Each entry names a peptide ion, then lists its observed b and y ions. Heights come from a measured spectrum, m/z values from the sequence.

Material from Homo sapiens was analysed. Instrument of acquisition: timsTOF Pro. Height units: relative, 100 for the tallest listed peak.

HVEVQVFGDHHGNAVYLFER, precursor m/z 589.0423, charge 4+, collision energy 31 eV
226.12 22 y3++
237.13 36 b2
304.16 34 y2
364.19 47 y5++
366.18 55 b3
449.25 25 y7++
451.23 88 y3
465.25 13 b4
564.31 53 y4
574.78 47 b10++
593.30 100 b5
603.31 54 y10++
643.31 34 b11++
671.82 39 b12++
671.84 15 y11++
692.37 45 b6
727.38 41 y5
728.84 45 b13++
729.35 70 y12++
757.86 40 y13++
764.36 53 b14++
813.89 33 b15++
826.45 14 y6
831.39 29 y14++
839.44 17 b7
880.93 33 y15++
897.48 32 y7
944.96 30 y16++
1011.53 27 y8
1068.55 32 y9
1108.55 56 y19++
1148.55 20 b10
1205.61 29 y10

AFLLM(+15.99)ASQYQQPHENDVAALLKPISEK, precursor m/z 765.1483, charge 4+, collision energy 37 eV
219.11 55 b2
332.20 68 b3
351.21 66 y6++
363.19 11 y3
445.28 27 b4
476.27 34 y4
499.82 35 y9++
535.33 35 y10++
573.32 50 y5
592.32 31 b5
642.38 26 y12++
663.35 26 b6
699.40 11 y13++
701.42 53 y6
750.39 45 b7
763.92 36 y14++
766.37 68 b13++
814.50 32 y7
832.45 29 y15++
878.44 27 b8
880.98 100 y16++
927.59 30 y8
945.01 36 y17++
945.43 20 b16++
994.96 12 b17++
998.62 5 y9
1009.04 21 y18++
1030.48 18 b18++
1041.51 27 b9
1069.66 23 y10
1090.57 21 y19++
1154.60 30 y20++
1198.12 30 y21++
1233.63 47 y22++
1397.80 12 y13

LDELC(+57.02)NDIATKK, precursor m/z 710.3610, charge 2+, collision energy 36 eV
275.21 74 y2
358.16 76 b3
376.26 74 y3
447.29 82 y4
471.24 82 b4
560.38 15 y5
675.40 100 y6
789.45 35 y7
860.35 81 b7
949.48 53 y8
1062.56 51 y9
1191.60 29 y10
1273.61 32 b11
1306.63 68 y11

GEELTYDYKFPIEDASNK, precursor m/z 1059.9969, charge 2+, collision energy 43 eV
316.11 45 b3
348.19 32 y3
419.22 100 y4
429.20 55 b4
530.25 67 b5
534.25 45 y5
663.29 28 y6
693.31 29 b6
808.34 54 b7
873.43 86 y8
971.40 30 b8
1020.50 10 y9
1099.49 43 b9
1148.59 36 y10
1246.56 78 b10

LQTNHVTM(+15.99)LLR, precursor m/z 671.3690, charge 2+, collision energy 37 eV
242.15 100 b2
288.20 6 y2
343.20 95 b3
401.29 31 y3
457.24 29 b4
548.32 23 y4
594.30 76 b5
649.37 68 y5
693.37 31 b6
748.44 35 y6
794.42 18 b7
885.50 43 y7
999.54 17 y8
1054.54 23 b9
1100.59 32 y9

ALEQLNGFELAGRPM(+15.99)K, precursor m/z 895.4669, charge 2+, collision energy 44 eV
314.17 75 b3
391.20 51 y3
442.23 74 b4
555.31 56 b5
604.32 100 y5
669.36 24 b6
675.36 76 y6
726.38 41 b7
788.44 57 y7
873.45 53 b8
917.49 41 y8
1002.49 29 b9
1064.56 39 y9
1115.57 18 b10
1121.58 16 y10
1186.61 16 b11
1235.62 39 y11
1348.70 34 y12
1476.76 21 y13

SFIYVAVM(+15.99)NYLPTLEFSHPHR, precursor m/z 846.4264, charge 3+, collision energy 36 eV
235.11 70 b2
348.19 69 b3
409.23 41 y3
455.22 35 y7++
511.26 64 b4
546.29 33 y4
610.32 46 b5
610.81 27 y10++
633.32 36 y5
667.35 36 y11++
681.36 32 b6
748.89 38 y12++
780.39 28 y6
780.43 24 b7
805.91 30 y13++
879.43 13 y14++
909.43 34 y7
927.46 25 b8
928.96 25 y15++
964.48 69 y16++
1014.01 55 y17++
1022.52 19 y8
1041.51 23 b9
1095.54 100 y18++
1152.09 44 y19++
1220.62 35 y10
1333.70 15 y11
1610.81 25 y13

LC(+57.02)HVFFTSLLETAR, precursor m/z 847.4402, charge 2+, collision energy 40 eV
411.18 100 b3
510.25 53 b4
589.33 49 y5
657.32 29 b5
890.49 25 y8
1037.56 59 y9
1184.63 33 y10
1283.70 38 y11

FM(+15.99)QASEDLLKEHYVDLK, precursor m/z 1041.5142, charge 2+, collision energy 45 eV
260.20 100 y2
295.11 48 b2
375.22 60 y3
423.17 29 b3
474.29 45 y4
494.21 43 b4
581.24 44 b5
637.36 48 y5
774.41 25 y6
825.31 61 b7
903.46 70 y7
938.39 24 b8
1031.55 55 y8
1051.48 39 b9
1144.64 24 y9
1257.72 68 y10
1372.75 39 y11
1659.86 33 y14

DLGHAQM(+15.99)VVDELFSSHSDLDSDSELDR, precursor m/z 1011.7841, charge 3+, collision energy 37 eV
403.23 100 y3
423.20 60 b4
434.70 88 b8++
494.24 94 b5
541.75 88 b10++
619.30 63 y5
622.29 49 b6
626.27 60 y11++
694.80 73 y12++
736.35 43 b13++
781.83 70 y14++
821.36 49 y7
935.43 73 b17++
936.39 28 y8
967.47 30 b9
976.43 85 y17++
1049.48 87 b19++
1106.99 37 b20++
1164.50 28 y10
1208.02 61 b22++
1211.54 55 b11
1251.53 72 y11
1251.54 12 b23++
1306.08 54 y23++
1388.59 59 y12
1558.72 18 b14

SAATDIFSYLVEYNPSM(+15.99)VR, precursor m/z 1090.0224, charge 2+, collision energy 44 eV
274.19 50 y2
331.16 27 b4
421.22 31 y3
446.19 56 b5
508.25 30 y4
559.27 34 b6
605.31 100 y5
706.34 29 b7
719.35 46 y6
793.37 39 b8
882.41 93 y7
956.44 35 b9
1011.46 37 y8
1069.52 56 b10
1110.52 64 y9
1168.59 25 b11
1223.61 45 y10
1297.63 17 b12
1386.67 27 y11
1473.70 19 y12

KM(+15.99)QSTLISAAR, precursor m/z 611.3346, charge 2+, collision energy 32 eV
317.19 32 y3
404.20 11 b3
404.23 100 y4
491.23 33 b4
517.31 46 y5
592.28 27 b5
630.39 53 y6
705.36 19 b6
731.44 45 y7
818.44 32 b7
818.47 46 y8
905.48 28 b8
946.53 72 y9
1093.57 22 y10

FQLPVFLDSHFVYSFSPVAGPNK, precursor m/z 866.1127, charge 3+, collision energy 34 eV
276.13 100 b2
341.70 21 y7++
358.21 14 y3
389.22 39 b3
415.23 46 y4
486.27 19 y5
486.27 40 b4
502.26 4 y10++
583.80 26 y11++
585.34 16 y6
585.34 32 b5
666.34 18 b11++
682.39 21 y7
706.86 23 y13++
715.88 31 b12++
732.41 10 b6
769.42 12 y8
775.39 15 y14++
818.91 26 y15++
840.92 31 b14++
916.49 28 y9
932.97 38 y17++
1003.52 29 y10
1006.50 14 y18++
1006.50 27 b17++
1091.55 27 b19++
1104.56 72 y20++
1161.10 21 y21++
1166.58 27 y11
1168.59 21 b21++